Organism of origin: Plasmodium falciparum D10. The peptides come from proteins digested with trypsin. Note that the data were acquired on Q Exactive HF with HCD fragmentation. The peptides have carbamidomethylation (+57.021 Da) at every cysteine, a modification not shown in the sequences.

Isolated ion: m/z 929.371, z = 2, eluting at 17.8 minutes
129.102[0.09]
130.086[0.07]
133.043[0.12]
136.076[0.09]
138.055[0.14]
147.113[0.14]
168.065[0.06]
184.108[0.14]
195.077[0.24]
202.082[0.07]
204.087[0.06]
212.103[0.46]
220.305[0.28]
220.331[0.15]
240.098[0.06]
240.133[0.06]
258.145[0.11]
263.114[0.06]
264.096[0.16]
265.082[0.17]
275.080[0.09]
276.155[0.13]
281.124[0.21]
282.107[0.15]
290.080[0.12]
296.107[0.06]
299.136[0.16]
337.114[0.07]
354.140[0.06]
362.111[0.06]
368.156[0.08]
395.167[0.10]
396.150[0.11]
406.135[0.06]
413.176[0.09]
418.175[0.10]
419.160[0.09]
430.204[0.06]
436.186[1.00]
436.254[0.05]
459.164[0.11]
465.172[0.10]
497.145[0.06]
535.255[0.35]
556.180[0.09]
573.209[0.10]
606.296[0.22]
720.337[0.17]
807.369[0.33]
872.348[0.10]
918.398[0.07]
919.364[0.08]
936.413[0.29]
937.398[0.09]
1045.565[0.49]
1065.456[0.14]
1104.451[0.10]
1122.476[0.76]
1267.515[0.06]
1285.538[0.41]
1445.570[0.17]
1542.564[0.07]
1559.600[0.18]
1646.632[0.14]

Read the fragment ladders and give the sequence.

A precursor at m/z 929.371 with charge 2+ means a neutral mass of 1856.727 Da.

With water plus a proton (19.018) as the starting point, the y ladder from the C-terminus reads:
y1 147.113: +128.095 = K
y2 276.155: +129.042 = E
y3 436.186: +160.031 = C(+57.02)
y4 535.255: +99.069 = V
y5 606.296: +71.041 = A
y6 720.337: +114.041 = N
y7 807.369: +87.032 = S
y8 936.413: +129.044 = E
y9 1065.456: +129.043 = E
y10 1122.476: +57.020 = G
y11 1285.538: +163.062 = Y
y12 1445.570: +160.032 = C(+57.02)
y13 1559.600: +114.030 = N
y14 1646.632: +87.032 = S
The whole peptide (MH+) lies 211.10 above the last y ion, matching a gap that may be N + P (this step gives no order)

b series read N-terminus first; origin at a proton (1.007):
b2 212.103: +211.096 = a gap that may be N + P (this step gives no order)
b3 299.136: +87.033 = S
b4 413.176: +114.040 = N
b5 573.209: +160.033 = C(+57.02)

So far the sequence reads <211.096>SNCYGEESNAVCEK, with masses in place of the unread parts.

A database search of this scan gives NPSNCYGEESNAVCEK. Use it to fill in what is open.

211.096 = NP (calculated 211.096)
Whole peptide: calculated 1856.731 Da, measured 1856.727.

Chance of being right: 99%
Explained peaks: y3 at 436.19, y10 at 1122.48, b2 at 212.10, y11 at 1285.54, y4 at 535.26, y7 at 807.37, y8 at 936.41, b2-NH3 at 195.08, y5 at 606.30, b3-H2O at 281.12, y13 at 1559.60, y12 at 1445.57, y6 at 720.34, b3 at 299.14, b3-NH3 at 282.11, y1 at 147.11, y9 at 1065.46, y14 at 1646.63, a2 at 184.11, y2 at 276.16, Imm-C(cam) at 133.04, int CE at 290.08, int PSNC at 459.16, y2-H2O at 258.15, b4-NH3 at 396.15, y15++ at 872.35, b4-H2O at 395.17, y10-H2O at 1104.45, b5 at 573.21, y3-H2O at 418.18, y3-NH3 at 419.16, Imm-Y at 136.08, b4 at 413.18, b5-NH3 at 556.18, y1-H2O at 129.10, int NC at 275.08, y1-NH3 at 130.09, int SN at 202.08, y8-H2O at 918.40, y11-H2O at 1267.52, int SNC at 362.11